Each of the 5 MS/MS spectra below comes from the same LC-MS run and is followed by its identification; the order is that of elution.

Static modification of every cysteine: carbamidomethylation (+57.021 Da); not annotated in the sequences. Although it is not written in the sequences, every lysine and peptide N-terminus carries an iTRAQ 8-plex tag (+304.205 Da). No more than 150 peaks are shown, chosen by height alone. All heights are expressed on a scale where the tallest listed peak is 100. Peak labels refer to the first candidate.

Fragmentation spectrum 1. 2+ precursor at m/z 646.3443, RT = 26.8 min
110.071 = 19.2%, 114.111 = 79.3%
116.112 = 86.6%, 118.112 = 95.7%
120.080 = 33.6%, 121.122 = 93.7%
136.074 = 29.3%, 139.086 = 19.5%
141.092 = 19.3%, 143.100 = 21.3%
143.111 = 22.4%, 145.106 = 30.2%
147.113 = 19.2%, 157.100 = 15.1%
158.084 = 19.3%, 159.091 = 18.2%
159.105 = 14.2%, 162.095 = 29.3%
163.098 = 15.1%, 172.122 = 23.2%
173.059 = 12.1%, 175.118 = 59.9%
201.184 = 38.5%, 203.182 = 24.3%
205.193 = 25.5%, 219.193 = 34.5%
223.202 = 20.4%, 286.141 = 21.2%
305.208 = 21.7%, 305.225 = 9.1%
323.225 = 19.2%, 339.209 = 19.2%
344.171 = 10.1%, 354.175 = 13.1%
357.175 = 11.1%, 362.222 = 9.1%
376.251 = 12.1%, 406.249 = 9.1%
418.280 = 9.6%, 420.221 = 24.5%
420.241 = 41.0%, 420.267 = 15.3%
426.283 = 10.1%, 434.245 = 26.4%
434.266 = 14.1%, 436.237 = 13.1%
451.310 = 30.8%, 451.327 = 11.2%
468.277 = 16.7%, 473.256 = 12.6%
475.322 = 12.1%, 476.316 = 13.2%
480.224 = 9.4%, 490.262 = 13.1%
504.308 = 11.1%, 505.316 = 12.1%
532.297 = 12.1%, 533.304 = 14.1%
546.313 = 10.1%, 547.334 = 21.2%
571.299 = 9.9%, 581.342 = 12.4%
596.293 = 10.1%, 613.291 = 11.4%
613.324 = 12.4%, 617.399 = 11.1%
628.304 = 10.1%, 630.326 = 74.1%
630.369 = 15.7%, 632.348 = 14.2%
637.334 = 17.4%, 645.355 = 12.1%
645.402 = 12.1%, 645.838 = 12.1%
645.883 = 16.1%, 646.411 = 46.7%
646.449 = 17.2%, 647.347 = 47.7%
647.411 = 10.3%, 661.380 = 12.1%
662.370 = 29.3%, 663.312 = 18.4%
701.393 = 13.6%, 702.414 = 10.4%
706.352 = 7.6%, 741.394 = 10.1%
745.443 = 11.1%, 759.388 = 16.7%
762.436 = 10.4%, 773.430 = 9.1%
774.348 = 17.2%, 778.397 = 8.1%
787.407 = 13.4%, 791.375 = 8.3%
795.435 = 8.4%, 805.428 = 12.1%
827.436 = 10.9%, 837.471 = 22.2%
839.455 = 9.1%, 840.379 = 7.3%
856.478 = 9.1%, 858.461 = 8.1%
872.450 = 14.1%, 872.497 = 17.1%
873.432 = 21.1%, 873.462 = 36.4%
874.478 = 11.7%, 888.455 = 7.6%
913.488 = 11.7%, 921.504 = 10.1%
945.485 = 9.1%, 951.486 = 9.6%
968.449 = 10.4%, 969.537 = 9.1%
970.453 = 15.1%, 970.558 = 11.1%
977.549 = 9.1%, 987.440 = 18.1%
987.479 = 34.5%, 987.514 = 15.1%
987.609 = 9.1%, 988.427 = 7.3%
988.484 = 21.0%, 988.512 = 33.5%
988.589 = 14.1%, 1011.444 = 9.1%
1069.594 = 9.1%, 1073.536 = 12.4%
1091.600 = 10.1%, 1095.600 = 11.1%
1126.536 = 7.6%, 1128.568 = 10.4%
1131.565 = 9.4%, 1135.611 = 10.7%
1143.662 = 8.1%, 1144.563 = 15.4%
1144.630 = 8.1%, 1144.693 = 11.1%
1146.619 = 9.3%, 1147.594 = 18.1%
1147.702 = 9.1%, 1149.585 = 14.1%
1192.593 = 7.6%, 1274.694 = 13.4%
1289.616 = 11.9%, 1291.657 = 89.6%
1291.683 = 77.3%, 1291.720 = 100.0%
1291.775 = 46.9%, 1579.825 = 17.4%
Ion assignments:
y1 +R 175.118
y4 +GFG 436.237
y6 +PP 630.326
y7 +E 759.388
y8 +L 872.450
b1 +D 420.241
b3 +LE 662.370
b5 +PP 856.478
b6 +G 913.488
b4-H2O 741.394
precursor-H2O^2 637.334
reporter ion 114.111
reporter ion 116.112
reporter ion 118.112
reporter ion 121.122
Putative peptide: DLEPPGFGR
Estimated probability: 90%
Modifications: only the fixed ones
Error: -10.4 ppm
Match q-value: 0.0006
Protein's organism: Felis catus
Residues whose order the peaks leave open: F7-G8

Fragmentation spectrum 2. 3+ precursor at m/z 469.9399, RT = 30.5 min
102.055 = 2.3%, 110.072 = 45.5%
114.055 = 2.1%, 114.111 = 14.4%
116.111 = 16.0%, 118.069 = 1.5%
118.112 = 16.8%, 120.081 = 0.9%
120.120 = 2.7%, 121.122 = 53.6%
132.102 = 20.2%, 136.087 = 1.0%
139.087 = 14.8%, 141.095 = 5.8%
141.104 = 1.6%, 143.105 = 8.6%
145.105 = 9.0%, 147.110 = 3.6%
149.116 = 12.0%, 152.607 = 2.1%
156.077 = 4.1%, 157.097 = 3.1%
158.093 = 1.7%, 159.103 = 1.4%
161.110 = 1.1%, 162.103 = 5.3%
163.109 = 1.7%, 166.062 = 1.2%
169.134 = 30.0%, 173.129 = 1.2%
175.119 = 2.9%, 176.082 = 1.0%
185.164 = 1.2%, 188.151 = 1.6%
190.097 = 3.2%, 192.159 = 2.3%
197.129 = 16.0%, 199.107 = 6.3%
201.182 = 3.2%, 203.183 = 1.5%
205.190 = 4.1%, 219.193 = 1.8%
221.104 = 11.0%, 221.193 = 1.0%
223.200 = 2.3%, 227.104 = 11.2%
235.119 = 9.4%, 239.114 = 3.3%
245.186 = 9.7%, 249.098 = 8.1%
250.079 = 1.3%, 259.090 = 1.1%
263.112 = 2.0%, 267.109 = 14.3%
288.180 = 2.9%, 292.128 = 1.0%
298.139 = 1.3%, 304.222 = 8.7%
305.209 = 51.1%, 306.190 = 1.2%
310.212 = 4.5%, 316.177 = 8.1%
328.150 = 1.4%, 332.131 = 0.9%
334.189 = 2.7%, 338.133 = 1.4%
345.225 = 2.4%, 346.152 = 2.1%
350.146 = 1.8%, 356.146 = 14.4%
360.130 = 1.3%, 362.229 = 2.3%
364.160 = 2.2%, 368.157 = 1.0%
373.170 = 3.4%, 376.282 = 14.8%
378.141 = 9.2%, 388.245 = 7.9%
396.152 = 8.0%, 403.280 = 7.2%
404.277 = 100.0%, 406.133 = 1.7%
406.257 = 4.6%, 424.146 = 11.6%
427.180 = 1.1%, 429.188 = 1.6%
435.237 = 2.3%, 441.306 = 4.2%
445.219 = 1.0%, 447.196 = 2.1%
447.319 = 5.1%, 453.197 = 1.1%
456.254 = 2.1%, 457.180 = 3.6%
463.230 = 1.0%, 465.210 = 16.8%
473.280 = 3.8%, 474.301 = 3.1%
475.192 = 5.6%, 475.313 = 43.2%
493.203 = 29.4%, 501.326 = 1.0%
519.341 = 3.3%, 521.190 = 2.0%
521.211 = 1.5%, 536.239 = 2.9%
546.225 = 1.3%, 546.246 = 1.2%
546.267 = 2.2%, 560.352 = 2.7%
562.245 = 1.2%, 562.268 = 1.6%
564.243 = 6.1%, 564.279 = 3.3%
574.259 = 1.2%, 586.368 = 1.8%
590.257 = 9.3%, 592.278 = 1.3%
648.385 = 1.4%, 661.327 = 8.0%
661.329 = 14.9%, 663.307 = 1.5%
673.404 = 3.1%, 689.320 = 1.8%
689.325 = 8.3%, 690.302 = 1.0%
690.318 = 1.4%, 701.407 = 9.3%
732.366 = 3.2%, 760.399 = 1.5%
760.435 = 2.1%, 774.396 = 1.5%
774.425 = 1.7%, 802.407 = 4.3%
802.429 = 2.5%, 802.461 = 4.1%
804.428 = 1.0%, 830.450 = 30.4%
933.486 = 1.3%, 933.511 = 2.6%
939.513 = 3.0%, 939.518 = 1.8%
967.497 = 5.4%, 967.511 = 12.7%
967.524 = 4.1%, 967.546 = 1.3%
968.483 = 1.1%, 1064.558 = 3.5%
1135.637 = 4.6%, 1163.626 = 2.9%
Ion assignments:
y1 +R 175.119
y3 +GL 345.225
y4 +Q 473.280
y5 +I 586.368
y6 +S 673.404
y7 +S 760.435
b1 +T 406.257
b2 +L 519.341
b3 +E 648.385
y1-NH3 158.093
y4-NH3 456.254
b2-H2O 501.326
b5-H2O 804.428
immonium E 102.055
reporter ion 114.111
reporter ion 116.111
reporter ion 118.112
reporter ion 120.120
reporter ion 121.122
Putative peptide: TLESSIQGLR
Estimated probability: 90%
Modifications: only the fixed ones
Error: -4.1 ppm
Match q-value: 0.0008
Residues whose order the peaks leave open: G8-L9

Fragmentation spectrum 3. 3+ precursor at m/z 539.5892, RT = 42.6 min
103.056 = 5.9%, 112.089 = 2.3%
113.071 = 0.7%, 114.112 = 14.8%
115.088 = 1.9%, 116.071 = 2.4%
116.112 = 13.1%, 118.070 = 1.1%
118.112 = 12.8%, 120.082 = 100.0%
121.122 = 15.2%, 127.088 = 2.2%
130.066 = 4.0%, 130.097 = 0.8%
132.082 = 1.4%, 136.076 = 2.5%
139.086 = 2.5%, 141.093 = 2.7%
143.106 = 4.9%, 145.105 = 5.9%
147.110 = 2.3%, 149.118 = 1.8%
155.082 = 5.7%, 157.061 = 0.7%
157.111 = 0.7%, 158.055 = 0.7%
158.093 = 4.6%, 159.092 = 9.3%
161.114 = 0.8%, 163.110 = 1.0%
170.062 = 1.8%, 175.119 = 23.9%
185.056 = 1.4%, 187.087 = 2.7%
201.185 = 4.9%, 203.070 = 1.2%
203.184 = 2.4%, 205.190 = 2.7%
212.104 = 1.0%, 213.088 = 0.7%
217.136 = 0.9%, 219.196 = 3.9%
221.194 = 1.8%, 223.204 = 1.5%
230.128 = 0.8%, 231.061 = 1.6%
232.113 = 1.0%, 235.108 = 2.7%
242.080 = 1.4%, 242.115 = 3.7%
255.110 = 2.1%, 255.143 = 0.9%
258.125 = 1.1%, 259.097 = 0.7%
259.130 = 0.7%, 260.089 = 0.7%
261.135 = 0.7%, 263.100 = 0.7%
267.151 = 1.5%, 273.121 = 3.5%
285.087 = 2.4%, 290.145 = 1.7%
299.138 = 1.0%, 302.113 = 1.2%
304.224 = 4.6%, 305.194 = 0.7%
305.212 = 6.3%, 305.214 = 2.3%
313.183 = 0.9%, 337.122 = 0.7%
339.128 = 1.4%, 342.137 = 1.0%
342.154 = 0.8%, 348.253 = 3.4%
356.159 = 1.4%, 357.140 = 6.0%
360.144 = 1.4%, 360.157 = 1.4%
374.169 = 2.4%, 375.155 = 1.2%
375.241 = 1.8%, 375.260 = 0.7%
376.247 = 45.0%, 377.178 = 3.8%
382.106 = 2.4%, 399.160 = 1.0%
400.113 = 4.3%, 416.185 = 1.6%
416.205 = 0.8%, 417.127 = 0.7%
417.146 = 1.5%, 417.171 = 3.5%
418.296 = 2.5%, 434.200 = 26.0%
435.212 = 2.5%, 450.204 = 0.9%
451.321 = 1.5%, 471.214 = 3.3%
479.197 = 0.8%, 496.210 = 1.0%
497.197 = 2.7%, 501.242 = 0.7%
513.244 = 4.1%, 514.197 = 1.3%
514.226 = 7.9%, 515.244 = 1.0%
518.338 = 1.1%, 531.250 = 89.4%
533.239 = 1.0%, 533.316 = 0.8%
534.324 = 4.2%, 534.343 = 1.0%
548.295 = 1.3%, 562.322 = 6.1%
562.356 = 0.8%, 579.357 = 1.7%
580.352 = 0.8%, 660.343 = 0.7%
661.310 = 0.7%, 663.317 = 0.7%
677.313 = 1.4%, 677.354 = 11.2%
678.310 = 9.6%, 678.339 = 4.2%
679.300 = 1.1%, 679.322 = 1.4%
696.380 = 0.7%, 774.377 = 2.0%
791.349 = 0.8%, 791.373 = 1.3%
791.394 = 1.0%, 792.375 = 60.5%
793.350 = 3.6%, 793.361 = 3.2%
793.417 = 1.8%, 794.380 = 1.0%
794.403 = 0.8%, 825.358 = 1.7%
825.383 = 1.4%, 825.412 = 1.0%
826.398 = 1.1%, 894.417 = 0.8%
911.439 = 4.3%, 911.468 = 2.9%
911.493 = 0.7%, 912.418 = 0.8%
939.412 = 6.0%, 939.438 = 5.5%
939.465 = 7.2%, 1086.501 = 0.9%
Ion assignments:
y1 +R 175.119
y2 +D 290.145
y3 +S 377.178
y4 +G 434.200
y5 +P 531.250
y6 +F 678.310
y7 +F 825.383
b1 +A 376.247
b2 +W 562.322
b3 +D 677.354
b4 +D 792.375
b5 +F 939.465
b6 +F 1086.501
y1-NH3 158.093
y2-NH3 273.121
y3-NH3 360.157
y4-H2O 416.185
y4-NH3 417.171
y5-H2O 513.244
y5-NH3 514.226
b4-H2O 774.377
a1 348.253
a2 534.343
internal-PG 155.082
internal-DD 231.061
internal-DF-CO 235.108
internal-PGS 242.115
internal-GSD 260.089
internal-DF 263.100
internal-WD 302.113
internal-PGSD 357.140
immonium W 159.092
cleaved tag 305.212
reporter ion 114.112
reporter ion 116.112
reporter ion 118.112
reporter ion 121.122
Putative peptide: AWDDFFPGSDR
Estimated probability: 99%
Modifications: only the fixed ones
Error: -7.2 ppm
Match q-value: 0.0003
Protein's organism: Felis catus
Residues whose order the peaks leave open: none

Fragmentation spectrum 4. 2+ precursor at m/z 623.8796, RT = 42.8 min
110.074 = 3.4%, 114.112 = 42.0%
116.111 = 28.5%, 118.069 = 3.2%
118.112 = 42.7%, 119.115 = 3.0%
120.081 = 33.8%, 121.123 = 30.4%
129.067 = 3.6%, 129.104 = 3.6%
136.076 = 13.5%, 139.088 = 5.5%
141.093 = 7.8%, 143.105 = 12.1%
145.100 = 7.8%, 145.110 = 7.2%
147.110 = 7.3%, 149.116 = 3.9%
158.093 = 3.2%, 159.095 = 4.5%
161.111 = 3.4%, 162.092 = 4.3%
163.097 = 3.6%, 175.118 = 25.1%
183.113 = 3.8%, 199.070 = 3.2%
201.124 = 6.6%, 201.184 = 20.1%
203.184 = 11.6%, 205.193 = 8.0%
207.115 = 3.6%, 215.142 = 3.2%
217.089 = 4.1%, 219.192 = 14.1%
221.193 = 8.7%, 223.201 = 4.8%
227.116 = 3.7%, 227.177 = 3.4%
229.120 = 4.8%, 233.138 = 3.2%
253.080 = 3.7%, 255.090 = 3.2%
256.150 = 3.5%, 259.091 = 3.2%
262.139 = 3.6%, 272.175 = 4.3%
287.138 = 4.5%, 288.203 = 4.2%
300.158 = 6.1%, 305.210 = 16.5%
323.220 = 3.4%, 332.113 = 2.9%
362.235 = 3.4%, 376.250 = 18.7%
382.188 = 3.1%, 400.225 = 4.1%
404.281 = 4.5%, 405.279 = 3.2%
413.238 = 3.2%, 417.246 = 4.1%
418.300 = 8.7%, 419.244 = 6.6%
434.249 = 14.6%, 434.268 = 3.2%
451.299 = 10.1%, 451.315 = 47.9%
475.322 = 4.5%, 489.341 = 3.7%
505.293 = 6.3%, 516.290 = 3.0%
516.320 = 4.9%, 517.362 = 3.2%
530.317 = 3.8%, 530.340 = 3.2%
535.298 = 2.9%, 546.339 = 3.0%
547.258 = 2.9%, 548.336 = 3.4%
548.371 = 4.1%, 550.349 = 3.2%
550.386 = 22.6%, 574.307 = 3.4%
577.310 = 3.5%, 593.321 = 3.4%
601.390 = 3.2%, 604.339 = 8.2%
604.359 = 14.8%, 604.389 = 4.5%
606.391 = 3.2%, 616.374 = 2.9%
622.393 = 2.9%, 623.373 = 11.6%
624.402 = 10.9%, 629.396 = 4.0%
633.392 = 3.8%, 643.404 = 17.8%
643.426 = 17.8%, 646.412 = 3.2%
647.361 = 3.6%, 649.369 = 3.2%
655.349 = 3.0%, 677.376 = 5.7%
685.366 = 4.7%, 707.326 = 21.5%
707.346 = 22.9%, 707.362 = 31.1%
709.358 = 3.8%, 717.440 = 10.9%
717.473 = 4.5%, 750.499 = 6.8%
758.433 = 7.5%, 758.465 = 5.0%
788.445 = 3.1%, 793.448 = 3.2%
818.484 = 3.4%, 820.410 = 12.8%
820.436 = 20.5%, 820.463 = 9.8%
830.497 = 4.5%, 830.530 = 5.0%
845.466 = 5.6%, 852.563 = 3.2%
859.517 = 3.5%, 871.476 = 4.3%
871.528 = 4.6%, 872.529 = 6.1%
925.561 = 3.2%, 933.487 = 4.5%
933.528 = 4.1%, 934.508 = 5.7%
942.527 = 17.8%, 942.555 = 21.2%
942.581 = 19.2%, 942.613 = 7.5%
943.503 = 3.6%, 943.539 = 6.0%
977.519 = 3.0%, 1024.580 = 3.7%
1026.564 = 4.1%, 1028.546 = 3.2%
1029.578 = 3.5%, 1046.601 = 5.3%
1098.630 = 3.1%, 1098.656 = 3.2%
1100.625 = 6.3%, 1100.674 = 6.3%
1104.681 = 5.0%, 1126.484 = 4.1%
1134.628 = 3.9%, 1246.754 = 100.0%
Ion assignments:
y1 +R 175.118
y3 +LE 417.246
y5 +II 643.404
y6 +D 758.433
y7 +L 871.528
b1 +A 376.250
b2 +L 489.341
b3 +D 604.359
b4 +I 717.440
b5 +I 830.530
y1-NH3 158.093
y2-NH3 287.138
y3-NH3 400.225
cleaved tag 305.210
reporter ion 114.112
reporter ion 116.111
reporter ion 118.112
reporter ion 119.115
reporter ion 121.123
Putative peptide: ALDIILER
Estimated probability: 90%
Modifications: only the fixed ones
Error: -12.3 ppm
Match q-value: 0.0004
Protein's organism: Felis catus
Residues whose order the peaks leave open: L6-E7

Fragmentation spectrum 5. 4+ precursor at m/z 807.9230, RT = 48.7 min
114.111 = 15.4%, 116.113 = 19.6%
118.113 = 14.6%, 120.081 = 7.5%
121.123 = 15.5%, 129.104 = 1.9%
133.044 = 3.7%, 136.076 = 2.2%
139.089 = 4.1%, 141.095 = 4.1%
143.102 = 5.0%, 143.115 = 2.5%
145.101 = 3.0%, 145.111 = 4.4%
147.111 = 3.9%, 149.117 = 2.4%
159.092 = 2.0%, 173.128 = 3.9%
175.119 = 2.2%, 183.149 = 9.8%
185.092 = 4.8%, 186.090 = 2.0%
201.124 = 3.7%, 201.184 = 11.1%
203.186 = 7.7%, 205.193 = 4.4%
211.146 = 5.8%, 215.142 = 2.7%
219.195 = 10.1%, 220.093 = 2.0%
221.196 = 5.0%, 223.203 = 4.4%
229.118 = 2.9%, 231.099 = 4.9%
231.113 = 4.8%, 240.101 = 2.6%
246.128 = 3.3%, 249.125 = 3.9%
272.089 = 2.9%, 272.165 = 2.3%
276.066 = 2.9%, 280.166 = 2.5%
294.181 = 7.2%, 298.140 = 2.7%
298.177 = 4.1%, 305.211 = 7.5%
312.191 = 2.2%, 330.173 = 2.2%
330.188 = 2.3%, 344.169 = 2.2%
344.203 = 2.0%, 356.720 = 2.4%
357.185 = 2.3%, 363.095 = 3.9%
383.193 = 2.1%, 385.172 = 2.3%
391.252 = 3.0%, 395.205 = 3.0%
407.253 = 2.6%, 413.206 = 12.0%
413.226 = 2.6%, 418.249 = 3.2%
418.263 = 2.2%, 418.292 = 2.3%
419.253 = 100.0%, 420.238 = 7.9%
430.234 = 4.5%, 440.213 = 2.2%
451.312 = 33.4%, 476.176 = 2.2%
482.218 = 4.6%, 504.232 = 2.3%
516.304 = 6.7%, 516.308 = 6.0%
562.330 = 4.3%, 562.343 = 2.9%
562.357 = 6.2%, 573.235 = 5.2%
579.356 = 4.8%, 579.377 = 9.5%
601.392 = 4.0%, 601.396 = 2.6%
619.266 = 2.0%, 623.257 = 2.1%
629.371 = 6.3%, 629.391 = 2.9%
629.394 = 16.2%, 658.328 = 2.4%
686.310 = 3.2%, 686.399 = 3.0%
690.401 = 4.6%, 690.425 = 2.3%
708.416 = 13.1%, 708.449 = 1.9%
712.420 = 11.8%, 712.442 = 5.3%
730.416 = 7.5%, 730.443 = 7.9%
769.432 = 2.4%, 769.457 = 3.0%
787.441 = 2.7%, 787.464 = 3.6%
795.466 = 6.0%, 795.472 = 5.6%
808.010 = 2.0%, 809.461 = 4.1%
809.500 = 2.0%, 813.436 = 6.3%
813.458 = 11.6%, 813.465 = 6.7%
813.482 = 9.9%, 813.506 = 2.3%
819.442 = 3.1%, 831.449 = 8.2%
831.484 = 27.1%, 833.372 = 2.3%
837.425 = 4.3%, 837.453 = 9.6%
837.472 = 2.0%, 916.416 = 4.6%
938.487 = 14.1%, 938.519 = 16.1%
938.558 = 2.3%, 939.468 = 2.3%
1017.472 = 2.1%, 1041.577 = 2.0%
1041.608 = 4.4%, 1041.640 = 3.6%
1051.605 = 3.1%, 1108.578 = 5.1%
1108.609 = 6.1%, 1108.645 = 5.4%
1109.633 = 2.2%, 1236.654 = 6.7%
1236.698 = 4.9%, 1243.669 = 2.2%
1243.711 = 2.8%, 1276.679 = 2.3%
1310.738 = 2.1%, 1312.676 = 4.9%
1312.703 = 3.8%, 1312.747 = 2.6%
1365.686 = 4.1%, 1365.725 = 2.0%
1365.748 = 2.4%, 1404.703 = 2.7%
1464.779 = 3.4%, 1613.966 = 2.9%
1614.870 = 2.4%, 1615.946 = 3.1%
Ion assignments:
y1 +K 451.312
y2 +Q 579.377
y3 +E 708.416
y4 +E 837.453
y5 +T 938.519
y6 +L 1051.605
y7 +G 1108.609
y9 +GA 1236.654
y10 +E 1365.725
y11 +V 1464.779
b1 +N 419.253
b2 +P 516.308
b3 +L 629.391
b4 +T 730.443
b5 +T 831.484
b7 +PL 1041.640
b9 +SD 1243.669
y2-NH3 562.343
y3-H2O 690.401
y4-H2O 819.442
b4-H2O 712.420
b5-H2O 813.482
a1 391.252
a3 601.396
internal-LS-CO 173.128
internal-LS 201.124
internal-VE 229.118
internal-DC 276.066
internal-PLS-H2O 280.166
internal-PLT-H2O 294.181
internal-PLS 298.177
internal-PLT 312.191
internal-SDC 363.095
internal-LSDC 476.176
internal-PLSDC 573.235
internal-PLSDCI 686.310
cleaved tag 305.211
reporter ion 114.111
reporter ion 116.113
reporter ion 118.113
reporter ion 121.123
Putative peptide: NPLTTPLSDCIFTVEGAGLTEEQK
Estimated probability: 99%
Modifications: only the fixed ones
Error: -6.7 ppm
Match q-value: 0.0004
Protein's organism: Felis catus
Residues whose order the peaks leave open: P6-L7, S8-D9, C10-T13, G16-A17

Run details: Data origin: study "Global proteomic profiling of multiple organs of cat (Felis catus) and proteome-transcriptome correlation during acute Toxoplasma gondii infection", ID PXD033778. The origin of the sample is Felis catus. Tissue lysed in urea/thiourea, trypsin digestion, 8-plex iTRAQ labelling, SCX into 20 fractions, nanoLC on C18, TripleTOF 5600 data-dependent acquisition. Experimental condition: time: 7 days post-infection. Digestion protease: trypsin. The experiment used TripleTOF 5600 as its mass spectrometer.